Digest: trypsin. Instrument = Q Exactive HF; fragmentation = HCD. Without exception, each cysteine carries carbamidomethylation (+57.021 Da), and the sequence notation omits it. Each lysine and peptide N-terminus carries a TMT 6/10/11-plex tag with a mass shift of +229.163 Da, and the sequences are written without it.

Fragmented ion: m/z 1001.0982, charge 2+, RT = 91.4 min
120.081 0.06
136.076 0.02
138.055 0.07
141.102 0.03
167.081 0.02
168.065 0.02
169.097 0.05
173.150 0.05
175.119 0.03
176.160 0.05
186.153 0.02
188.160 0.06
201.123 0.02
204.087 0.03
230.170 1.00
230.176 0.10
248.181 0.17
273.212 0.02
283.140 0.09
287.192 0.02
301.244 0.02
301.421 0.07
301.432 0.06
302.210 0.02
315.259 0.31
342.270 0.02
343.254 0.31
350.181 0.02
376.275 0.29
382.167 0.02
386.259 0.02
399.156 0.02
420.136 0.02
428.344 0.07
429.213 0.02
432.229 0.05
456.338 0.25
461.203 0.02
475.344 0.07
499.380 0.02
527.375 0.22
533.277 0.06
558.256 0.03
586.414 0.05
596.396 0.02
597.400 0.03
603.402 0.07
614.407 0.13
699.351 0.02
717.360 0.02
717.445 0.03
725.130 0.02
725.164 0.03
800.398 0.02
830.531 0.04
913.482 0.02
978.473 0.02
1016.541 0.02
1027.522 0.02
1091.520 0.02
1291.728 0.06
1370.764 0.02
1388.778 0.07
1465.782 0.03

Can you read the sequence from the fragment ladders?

The neutral mass of the precursor (m/z 1001.0982, 2+) is 2000.182 Da.

y series, C-terminal end first, starting from the mass of water plus a proton (19.018):
y1 376.275: +357.257 = K(+229.16)
y2 475.344: +99.069 = V
y3 603.402: +128.058 = Q
y4 717.445: +114.043 = N
y5 830.531: +113.086 = L/I
Last y ion to whole peptide (MH+): 1170.66 = a stretch of undetermined residues

b ions in order from the N-terminus, measured from a proton (1.007):
b1 343.254: +342.247 = L/I with the terminal +229.16
b2 456.338: +113.084 = L/I
b3 527.375: +71.037 = A
b4 614.407: +87.032 = S

The complement of y 830.531 lies 557.26 from b 614.407: a stretch of undetermined residues

Partial sequence: LLAS[557.26 Da]LNQVK. Mass does not tell L from I, so L stands for either.

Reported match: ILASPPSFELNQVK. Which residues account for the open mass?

557.26 Da is PPSFE, whose residues add up to 557.249.
The whole peptide comes to 2000.171 Da, against 2000.182 measured.

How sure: 0.99
Assignments: 120.081 [Imm-F], 230.170 [intact tag], 315.259 [a1], 343.254 [b1], 376.275 [y1], 428.344 [a2], 429.213 [PPSF internal], 456.338 [b2], 461.203 [PSFE internal], 475.344 [y2], 499.380 [a3], 527.375 [b3], 558.256 [PPSFE internal], 586.414 [a4], 596.396 [b4-H2O], 603.402 [y3], 614.407 [b4], 717.445 [y4], 830.531 [y5]